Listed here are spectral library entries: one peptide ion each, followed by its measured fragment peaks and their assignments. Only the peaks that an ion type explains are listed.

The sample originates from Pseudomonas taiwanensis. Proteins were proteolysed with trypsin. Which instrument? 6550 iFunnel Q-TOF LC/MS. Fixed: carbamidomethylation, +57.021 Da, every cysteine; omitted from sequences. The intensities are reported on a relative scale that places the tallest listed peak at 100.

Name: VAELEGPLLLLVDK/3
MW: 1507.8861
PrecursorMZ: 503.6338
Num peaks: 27
70.064 49 immonium P
72.080 27 immonium V
86.096 100 immonium L/I
143.118 20 a2
147.113 9 y1
171.112 16 b2
187.071 8 internal EG
201.088 4 internal AE
225.125 5 internal EL-18
227.174 4 internal LL
243.134 8 internal EL
262.138 18 y2
300.159 10 b3
314.172 6 internal AEL
340.257 4 internal LLL
350.734 3 y6^2
361.209 9 y3
474.293 20 y4
484.310 3 y9^2
548.836 4 y10^2
571.311 3 a6
599.312 18 b6
696.402 3 y13-18^2
700.461 24 y6
791.427 4 b8-18
809.448 9 b8
813.551 5 y7
Estimated probability: 99%

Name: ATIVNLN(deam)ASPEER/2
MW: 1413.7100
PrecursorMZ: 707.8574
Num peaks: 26
72.080 11 immonium V
86.096 72 immonium L/I
155.081 17 b2-18
173.091 9 b2
175.117 11 y1
214.116 20 internal VN
268.166 100 b3-18
286.174 34 b3
304.156 8 y2
314.205 13 internal TIV
385.242 10 b4
481.279 11 b5-18
499.283 11 b5
530.261 16 y4
556.761 7 y10-17^2
565.281 9 y10^2
594.359 9 b6-18
612.370 29 b6
617.287 30 y5
688.327 37 y6
699.343 25 prec-17^2
803.353 90 y7
916.432 37 y8
1030.479 45 y9
1129.549 16 y10
1242.622 14 y11
Estimated probability: 99%